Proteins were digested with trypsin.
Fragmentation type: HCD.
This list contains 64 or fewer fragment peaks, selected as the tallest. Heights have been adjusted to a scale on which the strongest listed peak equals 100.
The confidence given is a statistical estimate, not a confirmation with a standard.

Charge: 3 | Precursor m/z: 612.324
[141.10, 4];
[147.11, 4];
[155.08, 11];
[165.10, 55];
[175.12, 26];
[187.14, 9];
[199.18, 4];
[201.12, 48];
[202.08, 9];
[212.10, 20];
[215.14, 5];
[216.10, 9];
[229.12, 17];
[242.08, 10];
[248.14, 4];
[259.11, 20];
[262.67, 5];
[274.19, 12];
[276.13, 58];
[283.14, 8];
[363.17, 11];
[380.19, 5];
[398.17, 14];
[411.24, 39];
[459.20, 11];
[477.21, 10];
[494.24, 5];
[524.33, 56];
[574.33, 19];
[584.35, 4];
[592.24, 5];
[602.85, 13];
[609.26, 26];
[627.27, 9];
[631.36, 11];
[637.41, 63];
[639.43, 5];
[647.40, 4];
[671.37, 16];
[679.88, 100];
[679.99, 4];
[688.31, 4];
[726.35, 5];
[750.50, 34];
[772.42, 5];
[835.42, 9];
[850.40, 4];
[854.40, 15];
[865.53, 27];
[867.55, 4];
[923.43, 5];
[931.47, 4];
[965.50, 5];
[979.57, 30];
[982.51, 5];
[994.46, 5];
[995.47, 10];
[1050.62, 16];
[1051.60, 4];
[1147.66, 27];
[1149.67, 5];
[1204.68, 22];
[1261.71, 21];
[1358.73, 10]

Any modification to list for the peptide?
The answer is no.

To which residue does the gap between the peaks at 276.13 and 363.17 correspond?
Observed 87.04, residue mass 87.03, matched to serine (S).

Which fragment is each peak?
m/z 175.12: y1
m/z 274.19: y2
m/z 411.24: y3
m/z 524.33: y4
m/z 262.67: y4++
m/z 637.41: y5
m/z 750.50: y6
m/z 865.53: y7
m/z 979.57: y8
m/z 1050.62: y9
m/z 1147.66: y10
m/z 574.33: y10++
m/z 1204.68: y11
m/z 602.85: y11++
m/z 1261.71: y12
m/z 631.36: y12++
m/z 1358.73: y13
m/z 679.88: y13++
m/z 276.13: b2
m/z 363.17: b3
m/z 477.21: b4
m/z 688.31: b7
m/z 671.37: y13-NH3++
m/z 259.11: b2-NH3
m/z 459.20: b4-H2O
m/z 248.14: a2
m/z 155.08: int(PG)
m/z 201.12: int(DI-CO)
m/z 202.08: int(SN)
m/z 212.10: int(NP)
m/z 216.10: int(QS)
m/z 229.12: int(DI)
m/z 283.14: int(PAN)
m/z 380.19: int(PGGPA)
m/z 398.17: int(PAND)
m/z 494.24: int(PGGPAN)

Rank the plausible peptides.
FQSNPGGPANDIILHVR
Assignment confidence: 0.99
Other possibilities: nothing close